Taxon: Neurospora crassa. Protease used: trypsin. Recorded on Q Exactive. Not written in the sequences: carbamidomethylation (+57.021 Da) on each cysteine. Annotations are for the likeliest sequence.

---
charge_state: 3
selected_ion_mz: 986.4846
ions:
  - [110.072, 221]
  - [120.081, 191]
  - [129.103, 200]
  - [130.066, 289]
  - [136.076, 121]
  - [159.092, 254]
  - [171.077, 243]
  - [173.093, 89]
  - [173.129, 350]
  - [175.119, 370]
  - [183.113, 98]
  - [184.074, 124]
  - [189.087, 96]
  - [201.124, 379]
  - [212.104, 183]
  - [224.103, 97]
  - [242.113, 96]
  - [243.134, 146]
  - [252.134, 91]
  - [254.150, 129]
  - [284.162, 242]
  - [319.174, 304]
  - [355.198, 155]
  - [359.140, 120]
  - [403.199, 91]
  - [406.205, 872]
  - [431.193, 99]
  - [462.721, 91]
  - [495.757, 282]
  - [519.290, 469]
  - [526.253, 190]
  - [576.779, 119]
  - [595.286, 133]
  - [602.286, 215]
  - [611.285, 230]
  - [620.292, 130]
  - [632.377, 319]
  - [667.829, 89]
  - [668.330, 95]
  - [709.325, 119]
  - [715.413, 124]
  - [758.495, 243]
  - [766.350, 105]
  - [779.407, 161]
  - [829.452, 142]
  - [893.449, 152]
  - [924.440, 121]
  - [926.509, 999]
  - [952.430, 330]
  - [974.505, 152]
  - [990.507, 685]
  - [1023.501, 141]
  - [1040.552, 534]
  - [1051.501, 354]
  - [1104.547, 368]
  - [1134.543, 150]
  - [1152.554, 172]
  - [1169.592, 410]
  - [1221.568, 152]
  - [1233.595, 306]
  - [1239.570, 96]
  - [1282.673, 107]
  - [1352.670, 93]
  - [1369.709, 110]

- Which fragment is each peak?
  175.12 y1+ +R, 319.17 y3+ +GS, 406.21 y4+ +S, 519.29 y5+ +L, 632.38 y6+ +L, 779.41 y7+ +M(ox), 893.45 y8+ +N, 990.51 y9+ +P, 495.76 y9++, 1104.55 y10+ +N, 1233.60 y11+ +E, 595.29 b6+, 709.33 b7+ +N, 766.35 b8+ +G, 952.43 b9+ +W, 1051.50 b10+ +V, 526.25 b10++, 1152.55 b11+ +T, 576.78 b11++, 1239.57 b12+ +S, 620.29 b12++, 1352.67 b13+ +L, 715.41 y7-CH4SO+, 829.45 y8-CH4SO+, 926.51 y9-CH4SO+, 1040.55 y10-CH4SO+, 1169.59 y11-CH4SO+, 1282.67 y12-CH4SO+, 1369.71 y13-CH4SO+, 254.15 b3-H2O+, 1134.54 b11-H2O+, 1221.57 b12-H2O+, 611.29 b12-H2O++, 667.83 b13-H2O++, 668.33 b13-NH3++, 924.44 a9+, 1023.50 a10+, 171.08 int. TS-H2O, 173.09 int. AT, 173.13 int. VT-CO, 183.11 int. VT-H2O, 189.09 int. TS, 201.12 int. VT, 212.10 int. NP, 243.13 int. LE, 359.14 int. PNM(ox), 110.07 H immonium, 159.09 W immonium

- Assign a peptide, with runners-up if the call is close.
  GTLEGHNGWVTSLATSLENPNM(ox)LLSGSR
Conf.: 99%

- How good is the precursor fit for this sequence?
  The theoretical m/z is 986.4856, which gives an error of -1.0 ppm.

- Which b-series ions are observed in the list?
  b6, b7, b8, b9, b10, b11, b12 and b13.

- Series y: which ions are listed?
  y1, y3, y4, y5, y6, y7, y8, y9, y10 and y11.

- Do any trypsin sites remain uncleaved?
  Missed cleavages: none.